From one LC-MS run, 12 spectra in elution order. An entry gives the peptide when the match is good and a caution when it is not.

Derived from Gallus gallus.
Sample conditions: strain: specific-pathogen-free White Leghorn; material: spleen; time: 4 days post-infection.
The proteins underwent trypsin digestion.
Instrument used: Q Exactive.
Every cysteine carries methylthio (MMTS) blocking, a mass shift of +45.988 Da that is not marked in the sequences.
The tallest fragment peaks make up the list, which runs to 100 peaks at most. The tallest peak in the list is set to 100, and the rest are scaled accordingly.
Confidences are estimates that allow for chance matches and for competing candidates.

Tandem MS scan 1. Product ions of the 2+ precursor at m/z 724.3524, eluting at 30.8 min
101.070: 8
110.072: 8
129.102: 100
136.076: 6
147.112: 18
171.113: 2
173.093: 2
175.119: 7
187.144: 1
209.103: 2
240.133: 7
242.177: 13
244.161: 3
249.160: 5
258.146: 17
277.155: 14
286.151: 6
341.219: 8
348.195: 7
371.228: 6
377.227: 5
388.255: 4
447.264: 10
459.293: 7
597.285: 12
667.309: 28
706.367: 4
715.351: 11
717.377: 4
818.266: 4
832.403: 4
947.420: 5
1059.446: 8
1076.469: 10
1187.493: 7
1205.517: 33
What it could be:
#1 IKEEDDEEALQK at M+1 | 0.99
Mods: none; Intensity explained: 69%; Backbone bonds with an ion: 9 of 11; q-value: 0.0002; Observed mass: 1446.690 Da (M+1 peak)
Peak annotations: 147.112 = y1 | 388.255 = y3 | 459.293 = y4 | 717.377 = y6 | 832.403 = y7 | 947.420 = y8 | 1076.469 = y9 | 1205.517 = y10 | 667.309 = y11++ | 371.228 = b3 | 1059.446 = b9 | 129.102 = y1-H2O | 258.146 = y2-NH3 | 1187.493 = y10-H2O | 597.285 = b5-H2O | 101.070 = immonium Q

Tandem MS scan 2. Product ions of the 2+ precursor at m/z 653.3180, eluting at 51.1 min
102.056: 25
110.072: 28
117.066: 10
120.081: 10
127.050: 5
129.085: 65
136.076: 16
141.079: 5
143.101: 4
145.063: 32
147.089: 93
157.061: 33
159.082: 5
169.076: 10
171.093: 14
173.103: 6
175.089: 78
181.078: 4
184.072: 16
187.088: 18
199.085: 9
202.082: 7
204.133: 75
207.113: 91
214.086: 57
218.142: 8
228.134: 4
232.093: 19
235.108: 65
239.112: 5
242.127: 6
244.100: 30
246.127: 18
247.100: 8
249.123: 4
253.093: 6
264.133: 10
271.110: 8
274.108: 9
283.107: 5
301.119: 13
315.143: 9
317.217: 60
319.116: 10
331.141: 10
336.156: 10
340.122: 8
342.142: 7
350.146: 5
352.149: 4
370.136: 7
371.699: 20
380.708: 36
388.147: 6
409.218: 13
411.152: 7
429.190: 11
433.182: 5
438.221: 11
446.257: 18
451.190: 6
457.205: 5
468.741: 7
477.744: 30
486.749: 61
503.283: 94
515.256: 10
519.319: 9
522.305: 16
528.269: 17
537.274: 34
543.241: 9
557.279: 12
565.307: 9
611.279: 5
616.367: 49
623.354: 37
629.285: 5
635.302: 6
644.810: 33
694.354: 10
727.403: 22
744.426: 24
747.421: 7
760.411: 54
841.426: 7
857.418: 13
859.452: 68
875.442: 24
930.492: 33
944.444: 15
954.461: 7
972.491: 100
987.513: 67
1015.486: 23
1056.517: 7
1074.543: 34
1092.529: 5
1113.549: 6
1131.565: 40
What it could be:
#1 SSGSGADQLGELGK | 0.99
Mods: none; Intensity explained: 33%; Backbone bonds with an ion: 11 of 13; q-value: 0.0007; Observed mass: 1304.621 Da; Termini: one end was not made by the enzyme
Peak annotations: 204.133 = y2 | 317.217 = y3 | 446.257 = y4 | 503.283 = y5 | 616.367 = y6 | 744.426 = y7 | 859.452 = y8 | 930.492 = y9 | 987.513 = y10 | 1074.543 = y11 | 1131.565 = y12 | 232.093 = b3 | 727.403 = y7-NH3 | 1113.549 = y12-H2O | 557.279 = y12-H2O++ | 157.061 = b2-H2O | 644.810 = parent-NH3++ | 184.072 = GSG-H2O internal | 202.082 = GSG internal | 102.056 = immonium E

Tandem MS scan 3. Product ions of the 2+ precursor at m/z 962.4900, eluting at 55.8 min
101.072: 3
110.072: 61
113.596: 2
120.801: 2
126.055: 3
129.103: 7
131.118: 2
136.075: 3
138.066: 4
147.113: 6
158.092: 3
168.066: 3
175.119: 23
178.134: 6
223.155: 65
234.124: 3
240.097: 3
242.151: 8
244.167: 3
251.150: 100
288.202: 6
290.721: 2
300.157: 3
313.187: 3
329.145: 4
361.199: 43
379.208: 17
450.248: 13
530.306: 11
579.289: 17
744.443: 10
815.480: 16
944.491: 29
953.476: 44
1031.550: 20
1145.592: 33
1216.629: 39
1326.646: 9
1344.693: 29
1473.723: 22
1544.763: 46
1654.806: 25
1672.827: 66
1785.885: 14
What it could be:
#1 HLQAEQANSEATINQLR at M+1 | 0.99
Mods: none; Intensity explained: 89%; Backbone bonds with an ion: 13 of 16; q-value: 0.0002; Observed mass: 1922.965 Da (M+1 peak)
Peak annotations: 175.119 = y1 | 288.202 = y2 | 530.306 = y4 | 744.443 = y6 | 815.480 = y7 | 1031.550 = y9 | 1145.592 = y10 | 1216.629 = y11 | 1344.693 = y12 | 1473.723 = y13 | 1544.763 = y14 | 1672.827 = y15 | 1785.885 = y16 | 251.150 = b2 | 379.208 = b3 | 450.248 = b4 | 579.289 = b5 | 158.092 = y1-NH3 | 1654.806 = y15-H2O | 361.199 = b3-H2O | 223.155 = a2 | 953.476 = parent-NH3++ | 242.151 = LQ internal | 313.187 = LQA internal | 329.145 = QAE internal | 101.072 = immonium Q | 110.072 = immonium H

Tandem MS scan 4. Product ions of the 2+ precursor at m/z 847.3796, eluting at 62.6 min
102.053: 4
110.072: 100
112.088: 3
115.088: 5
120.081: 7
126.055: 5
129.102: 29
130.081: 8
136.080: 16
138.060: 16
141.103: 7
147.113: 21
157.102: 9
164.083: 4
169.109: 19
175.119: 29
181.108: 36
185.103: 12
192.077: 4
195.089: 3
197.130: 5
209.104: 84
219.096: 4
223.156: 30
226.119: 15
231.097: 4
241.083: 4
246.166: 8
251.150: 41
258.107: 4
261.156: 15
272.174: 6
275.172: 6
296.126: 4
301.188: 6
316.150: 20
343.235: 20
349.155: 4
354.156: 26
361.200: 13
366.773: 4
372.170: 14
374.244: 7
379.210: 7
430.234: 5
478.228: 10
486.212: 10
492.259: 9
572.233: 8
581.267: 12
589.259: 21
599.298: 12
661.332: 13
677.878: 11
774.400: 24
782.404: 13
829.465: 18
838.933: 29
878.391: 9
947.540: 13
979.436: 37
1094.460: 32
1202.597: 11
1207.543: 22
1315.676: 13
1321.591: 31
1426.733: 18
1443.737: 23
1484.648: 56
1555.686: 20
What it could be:
#1 HAYNIDTTTSPPCAR at M+1 | 0.99
Mods: only the fixed ones; Intensity explained: 47%; Backbone bonds with an ion: 9 of 14; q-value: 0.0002; Observed mass: 1692.745 Da (M+1 peak)
Peak annotations: 175.119 = y1 | 589.259 = y5 | 878.391 = y8 | 979.436 = y9 | 1094.460 = y10 | 1207.543 = y11 | 1321.591 = y12 | 1484.648 = y13 | 1555.686 = y14 | 209.104 = b2 | 372.170 = b3 | 486.212 = b4 | 599.298 = b5 | 572.233 = y5-NH3 | 354.156 = b3-H2O | 181.108 = a2 | 110.072 = immonium H | 112.088 = immonium R-NH3

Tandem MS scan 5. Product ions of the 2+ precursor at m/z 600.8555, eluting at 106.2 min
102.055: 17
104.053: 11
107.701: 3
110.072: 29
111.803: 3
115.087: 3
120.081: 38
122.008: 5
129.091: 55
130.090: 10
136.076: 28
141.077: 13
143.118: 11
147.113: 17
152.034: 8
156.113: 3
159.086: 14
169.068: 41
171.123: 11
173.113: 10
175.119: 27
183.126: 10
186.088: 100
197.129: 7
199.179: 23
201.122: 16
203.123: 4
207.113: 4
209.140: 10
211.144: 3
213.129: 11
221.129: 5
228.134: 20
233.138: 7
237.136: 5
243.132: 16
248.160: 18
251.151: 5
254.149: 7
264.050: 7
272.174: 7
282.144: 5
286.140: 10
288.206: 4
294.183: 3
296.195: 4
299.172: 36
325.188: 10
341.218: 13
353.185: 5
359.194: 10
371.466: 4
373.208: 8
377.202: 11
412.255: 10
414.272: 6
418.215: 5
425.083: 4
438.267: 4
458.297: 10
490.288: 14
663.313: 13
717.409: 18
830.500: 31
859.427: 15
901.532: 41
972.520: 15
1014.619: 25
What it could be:
#1 GQLALNLLETK at M+1 | 0.99
Mods: none; Intensity explained: 38%; Backbone bonds with an ion: 8 of 10; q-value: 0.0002; Observed mass: 1199.696 Da (M+1 peak)
Peak annotations: 147.113 = y1 | 248.160 = y2 | 377.202 = y3 | 490.288 = y4 | 717.409 = y6 | 830.500 = y7 | 901.532 = y8 | 1014.619 = y9 | 186.088 = b2 | 299.172 = b3 | 359.194 = y3-H2O | 282.144 = b3-NH3 | 353.185 = b4-NH3 | 341.218 = LNL internal | 412.255 = LALN internal | 102.055 = immonium E

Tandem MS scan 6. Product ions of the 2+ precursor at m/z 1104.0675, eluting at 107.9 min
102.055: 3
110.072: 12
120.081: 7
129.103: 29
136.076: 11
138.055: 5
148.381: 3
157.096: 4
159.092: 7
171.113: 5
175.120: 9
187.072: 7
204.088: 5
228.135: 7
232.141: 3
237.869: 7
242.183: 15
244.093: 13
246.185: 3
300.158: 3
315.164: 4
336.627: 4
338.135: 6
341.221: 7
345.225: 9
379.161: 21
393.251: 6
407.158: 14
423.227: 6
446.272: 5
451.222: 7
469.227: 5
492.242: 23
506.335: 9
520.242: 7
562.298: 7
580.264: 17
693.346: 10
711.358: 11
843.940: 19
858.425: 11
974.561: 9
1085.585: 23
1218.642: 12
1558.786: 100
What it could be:
#1 GEGYLKPNEGALVEIQFEGR at M+1 | 0.90
Mods: none; Intensity explained: 50%; Backbone bonds with an ion: 8 of 19; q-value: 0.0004; Observed mass: 2206.120 Da (M+1 peak)
Peak annotations: 175.120 = y1 | 232.141 = y2 | 1218.642 = y11 | 1558.786 = y14 | 843.940 = y15++ | 187.072 = b2 | 244.093 = b3 | 407.158 = b4 | 520.242 = b5 | 379.161 = a4 | 492.242 = a5 | 341.221 = GALV internal | 102.055 = immonium E | 120.081 = immonium F | 136.076 = immonium Y

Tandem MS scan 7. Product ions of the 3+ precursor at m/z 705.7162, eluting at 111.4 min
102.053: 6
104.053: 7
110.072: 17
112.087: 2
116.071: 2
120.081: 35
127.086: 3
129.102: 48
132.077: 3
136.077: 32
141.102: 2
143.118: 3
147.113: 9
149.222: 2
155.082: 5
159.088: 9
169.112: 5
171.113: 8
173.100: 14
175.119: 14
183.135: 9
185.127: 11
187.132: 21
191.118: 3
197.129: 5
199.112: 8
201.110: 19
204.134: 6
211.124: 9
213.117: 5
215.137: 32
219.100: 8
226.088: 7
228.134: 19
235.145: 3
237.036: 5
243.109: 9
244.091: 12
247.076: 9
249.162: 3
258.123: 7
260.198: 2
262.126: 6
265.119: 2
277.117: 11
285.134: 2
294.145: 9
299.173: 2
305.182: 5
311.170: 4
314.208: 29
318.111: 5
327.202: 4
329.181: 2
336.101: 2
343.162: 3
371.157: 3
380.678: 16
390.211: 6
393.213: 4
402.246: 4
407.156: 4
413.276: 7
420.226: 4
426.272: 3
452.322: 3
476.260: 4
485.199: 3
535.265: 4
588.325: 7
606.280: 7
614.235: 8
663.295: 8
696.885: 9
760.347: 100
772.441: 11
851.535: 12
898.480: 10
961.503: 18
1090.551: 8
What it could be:
#1 TLKPLLNAFNQIPGSENEK at M+2 | 0.80
Observed mass: 2114.127 Da (M+2 peak)
Peak annotations: 147.113 = y1 | 663.295 = y6 | 760.347 = y7 | 380.678 = y7++ | 215.137 = b2 | 851.535 = b8 | 426.272 = b8++ | 129.102 = y1-H2O | 197.129 = b2-H2O | 299.173 = LNA internal | 371.157 = PGSE internal | 452.322 = LKPL internal | 485.199 = PGSEN internal | 120.081 = immonium F

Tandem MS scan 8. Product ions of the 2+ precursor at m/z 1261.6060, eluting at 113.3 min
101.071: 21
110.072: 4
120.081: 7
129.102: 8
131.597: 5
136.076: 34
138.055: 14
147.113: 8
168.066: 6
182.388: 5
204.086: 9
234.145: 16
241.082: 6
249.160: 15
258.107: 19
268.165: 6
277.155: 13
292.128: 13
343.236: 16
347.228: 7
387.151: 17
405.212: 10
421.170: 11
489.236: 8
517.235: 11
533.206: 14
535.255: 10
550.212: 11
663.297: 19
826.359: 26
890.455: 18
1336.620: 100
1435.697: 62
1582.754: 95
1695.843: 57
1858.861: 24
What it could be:
#1 LYQEEYLFVSTEEEREEISK at M+1 | 0.99
Mods: none; Intensity explained: 81%; Backbone bonds with an ion: 11 of 19; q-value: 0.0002; Observed mass: 2521.197 Da (M+1 peak)
Peak annotations: 147.113 = y1 | 234.145 = y2 | 347.228 = y3 | 890.455 = y7 | 1336.620 = y11 | 1435.697 = y12 | 1582.754 = y13 | 1695.843 = y14 | 277.155 = b2 | 405.212 = b3 | 663.297 = b5 | 826.359 = b6 | 129.102 = y1-H2O | 249.160 = a2 | 258.107 = QE internal | 292.128 = YQ internal | 387.151 = QEE internal | 421.170 = YQE internal | 550.212 = YQEE internal | 101.071 = immonium Q | 120.081 = immonium F | 136.076 = immonium Y

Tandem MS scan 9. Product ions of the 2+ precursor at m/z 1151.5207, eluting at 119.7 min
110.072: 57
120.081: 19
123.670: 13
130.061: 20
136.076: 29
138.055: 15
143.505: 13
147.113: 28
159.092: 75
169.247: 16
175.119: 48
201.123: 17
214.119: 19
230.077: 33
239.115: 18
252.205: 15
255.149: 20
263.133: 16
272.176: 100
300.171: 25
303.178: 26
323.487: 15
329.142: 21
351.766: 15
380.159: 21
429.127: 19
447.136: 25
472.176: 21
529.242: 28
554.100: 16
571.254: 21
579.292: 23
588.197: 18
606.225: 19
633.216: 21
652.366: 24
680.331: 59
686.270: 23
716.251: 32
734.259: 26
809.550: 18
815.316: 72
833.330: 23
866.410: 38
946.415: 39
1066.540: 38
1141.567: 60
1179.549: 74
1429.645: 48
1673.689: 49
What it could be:
#1 WINDVEDSYGQQWTFEQR at M+1 | 0.99
Mods: none; Intensity explained: 46%; Backbone bonds with an ion: 10 of 17; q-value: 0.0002; Observed mass: 2301.027 Da (M+1 peak)
Peak annotations: 175.119 = y1 | 303.178 = y2 | 579.292 = y4 | 680.331 = y5 | 866.410 = y6 | 1179.549 = y9 | 1429.645 = y11 | 1673.689 = y13 | 300.171 = b2 | 529.242 = b4 | 272.176 = a2 | 230.077 = ND internal | 329.142 = NDV internal | 120.081 = immonium F | 136.076 = immonium Y | 159.092 = immonium W

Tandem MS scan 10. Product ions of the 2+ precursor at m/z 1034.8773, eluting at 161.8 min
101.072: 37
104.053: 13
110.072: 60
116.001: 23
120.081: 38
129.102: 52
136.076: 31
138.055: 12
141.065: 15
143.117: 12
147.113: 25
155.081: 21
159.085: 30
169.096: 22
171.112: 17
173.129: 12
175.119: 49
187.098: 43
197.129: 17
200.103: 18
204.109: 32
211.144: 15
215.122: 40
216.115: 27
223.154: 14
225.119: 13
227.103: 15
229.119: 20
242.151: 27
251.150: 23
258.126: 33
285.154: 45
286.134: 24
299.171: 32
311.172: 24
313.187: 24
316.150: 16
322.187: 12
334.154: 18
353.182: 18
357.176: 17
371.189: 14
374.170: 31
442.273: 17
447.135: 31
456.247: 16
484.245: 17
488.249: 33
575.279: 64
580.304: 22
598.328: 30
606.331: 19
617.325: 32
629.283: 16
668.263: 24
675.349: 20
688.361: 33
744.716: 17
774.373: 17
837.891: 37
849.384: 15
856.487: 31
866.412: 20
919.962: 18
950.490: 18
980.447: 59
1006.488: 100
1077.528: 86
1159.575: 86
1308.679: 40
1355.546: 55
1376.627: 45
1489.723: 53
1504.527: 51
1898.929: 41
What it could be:
#1 DVTCVCPDGFVGDGTWCR at M+1 | 0.80
Observed mass: 2067.740 Da (M+1 peak)
Peak annotations: 175.119 = y1 | 668.263 = y5 | 1355.546 = y12 | 1504.527 = y13 | 316.150 = b3 | 447.135 = b4-H2O | 120.081 = immonium F

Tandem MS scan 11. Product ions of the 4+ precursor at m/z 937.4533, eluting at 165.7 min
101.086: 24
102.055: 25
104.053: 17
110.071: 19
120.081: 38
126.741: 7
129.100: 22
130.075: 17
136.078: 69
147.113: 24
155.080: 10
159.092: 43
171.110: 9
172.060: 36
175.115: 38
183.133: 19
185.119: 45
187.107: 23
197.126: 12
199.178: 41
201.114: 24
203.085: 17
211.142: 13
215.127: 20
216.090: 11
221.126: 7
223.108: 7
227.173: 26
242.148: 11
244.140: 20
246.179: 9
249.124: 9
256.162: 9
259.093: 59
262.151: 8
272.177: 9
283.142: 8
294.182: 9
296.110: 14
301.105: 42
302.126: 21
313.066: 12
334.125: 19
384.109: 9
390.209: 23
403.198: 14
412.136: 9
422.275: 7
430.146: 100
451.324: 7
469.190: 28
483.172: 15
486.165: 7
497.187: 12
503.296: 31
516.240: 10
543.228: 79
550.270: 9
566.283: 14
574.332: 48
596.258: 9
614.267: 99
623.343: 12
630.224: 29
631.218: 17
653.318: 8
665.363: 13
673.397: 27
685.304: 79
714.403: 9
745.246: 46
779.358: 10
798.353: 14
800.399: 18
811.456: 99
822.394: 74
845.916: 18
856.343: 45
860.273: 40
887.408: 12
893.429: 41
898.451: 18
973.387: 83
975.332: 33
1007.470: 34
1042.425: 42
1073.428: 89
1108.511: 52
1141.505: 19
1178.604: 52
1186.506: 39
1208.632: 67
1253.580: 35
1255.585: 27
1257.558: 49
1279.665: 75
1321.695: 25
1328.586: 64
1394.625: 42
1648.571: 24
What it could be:
#1 VDWNSWLHAPGMPPVKPTYDMTLTNACVALSQR at M+2 | 0.90
Mods: only the fixed ones; Intensity explained: 20%; Backbone bonds with an ion: 9 of 32; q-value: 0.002; Observed mass: 3745.784 Da (M+2 peak)
Peak annotations: 390.209 = y3 | 503.296 = y4 | 574.332 = y5 | 673.397 = y6 | 822.394 = y7 | 893.429 = y8 | 1007.470 = y9 | 1108.511 = y10 | 1394.625 = b12 | 653.318 = y12-NH3++ | 1253.580 = b22-H2O++ | 187.107 = a2 | 104.053 = immonium M | 110.071 = immonium H | 136.078 = immonium Y | 159.092 = immonium W

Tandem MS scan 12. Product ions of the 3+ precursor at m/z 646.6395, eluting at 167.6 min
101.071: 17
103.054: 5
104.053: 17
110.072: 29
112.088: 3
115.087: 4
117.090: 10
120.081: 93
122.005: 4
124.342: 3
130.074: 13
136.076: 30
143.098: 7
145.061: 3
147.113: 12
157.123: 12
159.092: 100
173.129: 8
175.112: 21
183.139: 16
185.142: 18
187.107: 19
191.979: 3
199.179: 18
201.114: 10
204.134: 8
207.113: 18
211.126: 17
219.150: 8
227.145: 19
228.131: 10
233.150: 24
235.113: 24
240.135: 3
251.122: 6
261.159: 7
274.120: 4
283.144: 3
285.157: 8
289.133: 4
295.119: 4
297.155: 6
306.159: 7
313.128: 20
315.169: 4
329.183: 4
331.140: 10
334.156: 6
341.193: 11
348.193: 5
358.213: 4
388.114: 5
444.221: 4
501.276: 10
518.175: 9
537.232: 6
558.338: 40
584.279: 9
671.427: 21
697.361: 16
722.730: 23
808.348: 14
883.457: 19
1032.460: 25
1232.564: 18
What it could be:
#1 GSWFVQSLCSVLNEHGK at M+1 | 0.99
Mods: only the fixed ones; Intensity explained: 47%; Backbone bonds with an ion: 10 of 16; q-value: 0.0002; Observed mass: 1936.897 Da (M+1 peak)
Peak annotations: 147.113 = y1 | 204.134 = y2 | 341.193 = y3 | 584.279 = y5 | 697.361 = y6 | 883.457 = y8 | 1032.460 = y9 | 1232.564 = y11 | 145.061 = b2 | 331.140 = b3 | 187.107 = y2-NH3 | 313.128 = b3-H2O | 274.120 = SW internal | 297.155 = VQS-H2O internal | 306.159 = WF-CO internal | 315.169 = VQS internal | 329.183 = QSL internal | 334.156 = WF internal | 101.071 = immonium Q | 110.072 = immonium H | 120.081 = immonium F | 159.092 = immonium W